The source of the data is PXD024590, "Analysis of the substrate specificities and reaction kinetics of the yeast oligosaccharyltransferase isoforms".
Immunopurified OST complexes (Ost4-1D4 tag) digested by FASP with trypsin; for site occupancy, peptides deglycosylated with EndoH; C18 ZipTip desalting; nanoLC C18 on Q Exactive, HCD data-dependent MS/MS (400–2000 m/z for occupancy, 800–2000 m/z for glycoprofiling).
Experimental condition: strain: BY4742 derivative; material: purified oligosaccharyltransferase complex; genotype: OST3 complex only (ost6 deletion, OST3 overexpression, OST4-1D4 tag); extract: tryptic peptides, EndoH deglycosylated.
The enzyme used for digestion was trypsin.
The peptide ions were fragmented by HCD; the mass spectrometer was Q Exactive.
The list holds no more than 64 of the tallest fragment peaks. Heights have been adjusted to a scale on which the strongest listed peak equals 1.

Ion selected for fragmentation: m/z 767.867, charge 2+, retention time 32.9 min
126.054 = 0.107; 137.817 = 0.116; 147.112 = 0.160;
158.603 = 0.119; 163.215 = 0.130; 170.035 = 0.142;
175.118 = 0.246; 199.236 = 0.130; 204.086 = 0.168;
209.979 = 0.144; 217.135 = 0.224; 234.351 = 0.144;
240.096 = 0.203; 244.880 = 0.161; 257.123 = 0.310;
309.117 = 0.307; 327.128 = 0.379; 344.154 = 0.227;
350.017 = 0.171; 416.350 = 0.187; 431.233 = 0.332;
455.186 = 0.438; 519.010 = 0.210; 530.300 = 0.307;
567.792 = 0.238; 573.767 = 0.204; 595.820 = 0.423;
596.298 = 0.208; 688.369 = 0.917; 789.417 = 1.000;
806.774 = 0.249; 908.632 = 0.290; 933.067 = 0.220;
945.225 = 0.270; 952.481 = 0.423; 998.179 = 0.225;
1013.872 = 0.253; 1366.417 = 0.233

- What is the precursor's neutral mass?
  Evaluating 2 × (m/z − 1.00728) gives 1533.719 Da.

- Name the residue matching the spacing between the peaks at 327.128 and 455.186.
  Here the gap is 128.058, a match for glutamine (Q) with its residue mass of 128.059.

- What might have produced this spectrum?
  [Gln->pyro-Glu]-QSQQQYTGTVQQR (prob. 0.99)

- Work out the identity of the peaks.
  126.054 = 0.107 unassigned; 137.817 = 0.116 unassigned; 147.112 = 0.160 unassigned;
158.603 = 0.119 unassigned; 163.215 = 0.130 unassigned; 170.035 = 0.142 unassigned;
175.118 = 0.246 y1; 199.236 = 0.130 unassigned; 204.086 = 0.168 unassigned;
209.979 = 0.144 unassigned; 217.135 = 0.224 unassigned; 234.351 = 0.144 unassigned;
240.096 = 0.203 unassigned; 244.880 = 0.161 unassigned; 257.123 = 0.310 QQ internal;
309.117 = 0.307 b3-H2O; 327.128 = 0.379 b3; 344.154 = 0.227 SQQ internal;
350.017 = 0.171 unassigned; 416.350 = 0.187 unassigned; 431.233 = 0.332 y3;
455.186 = 0.438 b4; 519.010 = 0.210 unassigned; 530.300 = 0.307 y4;
567.792 = 0.238 unassigned; 573.767 = 0.204 unassigned; 595.820 = 0.423 unassigned;
596.298 = 0.208 unassigned; 688.369 = 0.917 y6; 789.417 = 1.000 y7;
806.774 = 0.249 unassigned; 908.632 = 0.290 unassigned; 933.067 = 0.220 unassigned;
945.225 = 0.270 unassigned; 952.481 = 0.423 y8; 998.179 = 0.225 unassigned;
1013.872 = 0.253 unassigned; 1366.417 = 0.233 unassigned

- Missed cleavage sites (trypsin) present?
  None present.

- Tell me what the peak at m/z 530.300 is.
  That's y4 at m/z 530.300, in other words the last 4 residues (VQQR), charge 1+.

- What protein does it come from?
  Protein RCR1 (RCR1, P38212), residues 87 to 99.

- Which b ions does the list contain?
  b3 and b4.